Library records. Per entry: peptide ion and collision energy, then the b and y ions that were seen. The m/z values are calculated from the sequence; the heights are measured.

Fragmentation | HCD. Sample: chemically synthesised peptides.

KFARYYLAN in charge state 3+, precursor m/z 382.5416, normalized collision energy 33
942.520 <4> <b7>
829.436 <12> <b6>
666.372 <5> <b5>
507.282 <1> <b8(2+)>
503.309 <6> <b4>
471.763 <10> <b7(2+)>
415.221 <30> <b6(2+)>
333.690 <11> <b5(2+)>
276.171 <1> <b2>
252.158 <3> <b4(2+)>
204.098 <5> <y2>
133.061 <100> <y1>

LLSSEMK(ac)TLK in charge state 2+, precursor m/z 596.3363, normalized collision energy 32
1078.581 <9> <y9>
965.497 <100> <y8>
878.465 <18> <y7>
791.433 <8> <y6>
662.391 <10> <y5>
531.350 <6> <y4>
361.245 <6> <y3>
314.207 <3> <b3>
260.197 <2> <y2>
227.175 <22> <b2>
147.113 <3> <y1>

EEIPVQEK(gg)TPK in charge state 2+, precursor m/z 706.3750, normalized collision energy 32
1153.658 <3> <y9>
1040.573 <100> <y8>
943.521 <13> <y7>
844.452 <28> <y6>
716.394 <12> <y5>
696.356 <7> <b6>
587.351 <7> <y4>
577.332 <8> <y9(2+)>
520.790 <55> <y8(2+)>
472.264 <2> <y7(2+)>
372.177 <3> <b3>
345.213 <7> <y3>
259.092 <65> <b2>
244.166 <10> <y2>
147.113 <2> <y1>

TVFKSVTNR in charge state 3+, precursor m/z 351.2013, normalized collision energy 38
851.473 <2> <y7>
704.405 <13> <y6>
576.310 <100> <y5>
489.278 <18> <y4>
426.240 <1> <y7(2+)>
390.210 <25> <y3>
352.706 <5> <y6(2+)>
289.162 <9> <y2>
201.123 <6> <b2>
175.119 <27> <y1>

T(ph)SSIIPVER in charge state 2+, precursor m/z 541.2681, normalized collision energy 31
900.515 <1> <y8>
813.483 <5> <y7>
726.451 <26> <y6>
613.367 <34> <y5>
500.283 <100> <y4>
403.230 <1> <y3>
356.085 <1> <b3>
307.187 <2> <y5(2+)>
269.053 <2> <b2>
250.645 <7> <y4(2+)>
175.119 <5> <y1>

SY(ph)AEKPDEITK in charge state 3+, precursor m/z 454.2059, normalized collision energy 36
1000.366 <12> <b8>
871.323 <3> <b7>
830.462 <15> <y7>
702.367 <95> <y6>
659.244 <2> <b5>
637.289 <7> <y10(2+)>
605.314 <27> <y5>
531.149 <18> <b4>
515.774 <8> <y9(2+)>
500.687 <3> <b8(2+)>
490.287 <20> <y4>
436.165 <2> <b7(2+)>
415.735 <12> <y7(2+)>
402.106 <48> <b3>
361.245 <14> <y3>
351.687 <14> <y6(2+)>
331.069 <100> <b2>
248.160 <47> <y2>
147.113 <48> <y1>

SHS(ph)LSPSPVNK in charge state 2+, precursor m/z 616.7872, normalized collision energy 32
1008.476 <27> <y9>
972.419 <10> <b9>
841.478 <24> <y8>
776.297 <14> <b7>
728.394 <34> <y7>
641.362 <47> <y6>
592.213 <17> <b5>
573.271 <10> <y10(2+)>
544.309 <8> <y5>
505.181 <5> <b4>
457.277 <40> <y4>
437.179 <4> <b8(2+)>
392.097 <11> <b3>
360.224 <3> <y3>
261.156 <52> <y2>
225.098 <100> <b2>
147.113 <20> <y1>

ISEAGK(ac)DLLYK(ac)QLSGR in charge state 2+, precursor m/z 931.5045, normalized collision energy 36
1748.918 <2> <y15>
1532.843 <16> <y13>
1461.806 <36> <y12>
1404.785 <16> <y11>
1234.679 <81> <y10>
1119.652 <60> <y9>
1006.568 <66> <y8>
893.484 <100> <y7>
856.441 <2> <b8>
743.357 <5> <b7>
731.407 <5> <y12(2+)>
730.421 <55> <y6>
628.330 <3> <b6>
560.315 <35> <y5>
432.257 <25> <y4>
401.203 <2> <b4>
330.166 <6> <b3>
319.172 <32> <y3>
232.140 <13> <y2>
201.123 <12> <b2>
175.119 <12> <y1>

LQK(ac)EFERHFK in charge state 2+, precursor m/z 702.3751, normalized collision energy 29
1162.600 <100> <y8>
1110.569 <50> <b8>
992.495 <94> <y7>
973.510 <23> <b7>
863.452 <51> <y6>
645.833 <61> <y9(2+)>
629.322 <23> <b9(2+)>
587.341 <44> <y4>
581.804 <86> <y8(2+)>
555.788 <60> <b8(2+)>
431.240 <21> <y3>
412.255 <47> <b3>
294.181 <78> <y2>
242.150 <72> <b2>
147.113 <17> <y1>

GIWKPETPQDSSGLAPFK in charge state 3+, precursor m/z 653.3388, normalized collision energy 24
1473.722 <2> <y14>
1146.579 <6> <y11>
1049.526 <7> <y10>
1037.542 <2> <b9>
921.468 <51> <y9>
894.452 <45> <y16(2+)>
812.430 <74> <b7>
806.441 <30> <y8>
801.412 <15> <y15(2+)>
748.873 <2> <b14(2+)>
737.365 <16> <y14(2+)>
719.409 <33> <y7>
711.382 <7> <b6>
632.377 <32> <y6>
624.317 <6> <y12(2+)>
620.304 <8> <b11(2+)>
576.788 <11> <b10(2+)>
575.355 <4> <y5>
573.793 <100> <y11(2+)>
519.274 <5> <b9(2+)>
485.287 <5> <b4>
462.271 <15> <y4>
461.237 <1> <y9(2+)>
455.245 <2> <b8(2+)>
406.719 <2> <b7(2+)>
403.724 <2> <y8(2+)>
391.234 <35> <y3>
357.192 <11> <b3>
294.181 <1> <y2>
171.113 <18> <b2>
147.113 <6> <y1>

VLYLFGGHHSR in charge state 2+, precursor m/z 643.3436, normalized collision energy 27
1186.612 <2> <y10>
1111.568 <3> <b10>
1073.528 <43> <y9>
1024.536 <4> <b9>
910.464 <42> <y8>
887.477 <5> <b8>
797.380 <95> <y7>
693.397 <2> <b6>
650.312 <69> <y6>
636.376 <2> <b5>
593.809 <30> <y10(2+)>
593.290 <14> <y5>
537.267 <100> <y9(2+)>
536.269 <7> <y4>
489.307 <11> <b4>
455.736 <25> <y8(2+)>
399.194 <21> <y7(2+)>
376.223 <52> <b3>
325.660 <2> <y6(2+)>
262.151 <12> <y2>
213.160 <43> <b2>
175.119 <5> <y1>

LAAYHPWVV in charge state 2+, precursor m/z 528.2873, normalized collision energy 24
942.483 <43> <y8>
938.488 <61> <b8>
871.446 <100> <y7>
839.420 <37> <b7>
800.409 <15> <y6>
653.341 <2> <b6>
637.346 <6> <y5>
556.288 <19> <b5>
500.287 <20> <y4>
469.748 <30> <b8(2+)>
420.214 <23> <b7(2+)>
419.229 <1> <b4>
256.166 <10> <b3>
217.155 <16> <y2>
185.128 <68> <b2>
118.086 <43> <y1>

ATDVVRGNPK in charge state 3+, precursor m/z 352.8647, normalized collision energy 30
884.495 <8> <y8>
769.468 <14> <y7>
670.399 <25> <y6>
571.331 <11> <y5>
493.275 <83> <y9(2+)>
442.751 <100> <y8(2+)>
415.230 <7> <y4>
385.238 <63> <y7(2+)>
358.208 <5> <y3>
335.703 <18> <y6(2+)>
244.166 <59> <y2>
173.092 <20> <b2>
147.113 <27> <y1>

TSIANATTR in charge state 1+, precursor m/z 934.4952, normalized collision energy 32
833.448 <16> <y8>
633.331 <14> <y6>
558.288 <32> <b6>
487.251 <15> <b5>
448.251 <24> <y4>
377.214 <19> <y3>
373.208 <19> <b4>
302.171 <19> <b3>
276.167 <17> <y2>
175.119 <100> <y1>